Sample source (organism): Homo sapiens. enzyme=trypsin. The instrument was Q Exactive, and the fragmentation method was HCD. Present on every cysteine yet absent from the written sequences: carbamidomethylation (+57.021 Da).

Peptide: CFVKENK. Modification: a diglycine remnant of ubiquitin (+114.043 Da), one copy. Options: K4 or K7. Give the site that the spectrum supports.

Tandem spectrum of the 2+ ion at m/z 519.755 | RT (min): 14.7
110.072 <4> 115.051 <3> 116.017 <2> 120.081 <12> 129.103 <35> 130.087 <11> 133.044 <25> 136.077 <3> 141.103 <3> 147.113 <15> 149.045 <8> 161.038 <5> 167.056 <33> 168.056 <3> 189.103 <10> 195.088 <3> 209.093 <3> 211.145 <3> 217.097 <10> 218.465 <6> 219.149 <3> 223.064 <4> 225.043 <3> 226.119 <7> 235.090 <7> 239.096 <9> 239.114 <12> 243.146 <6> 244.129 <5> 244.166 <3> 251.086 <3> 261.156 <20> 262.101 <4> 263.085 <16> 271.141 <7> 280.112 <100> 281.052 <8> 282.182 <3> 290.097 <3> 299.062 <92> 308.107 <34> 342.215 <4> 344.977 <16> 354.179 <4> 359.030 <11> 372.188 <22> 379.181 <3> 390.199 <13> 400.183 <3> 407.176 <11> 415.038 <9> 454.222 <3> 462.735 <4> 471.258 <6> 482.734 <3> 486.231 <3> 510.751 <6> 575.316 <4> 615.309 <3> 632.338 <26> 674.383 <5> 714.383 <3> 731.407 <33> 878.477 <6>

The modification must be on K4, not on K7, to fit y1 at 147.113 and y3 at 390.199. The modification is located at K4, i.e. CFVK(gg)ENK.

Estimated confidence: 0.99
Interpreted peaks: 120.081 is F immonium | 129.103 is y1-H2O | 130.087 is y1-NH3 | 133.044 is a1 | 147.113 is y1 | 243.146 is y2-H2O | 244.129 is y2-NH3 | 261.156 is y2 | 280.112 is a2 | 290.097 is b2-H2O | 308.107 is b2 | 342.215 is VK(gg) internal | 372.188 is y3-H2O | 379.181 is a3 | 390.199 is y3 | 407.176 is b3 | 471.258 is VK(gg)E internal | 486.231 is K(gg)EN internal | 510.751 is precursor-H2O++ | 615.309 is y4-NH3 | 632.338 is y4 | 714.383 is y5-NH3 | 731.407 is y5 | 878.477 is y6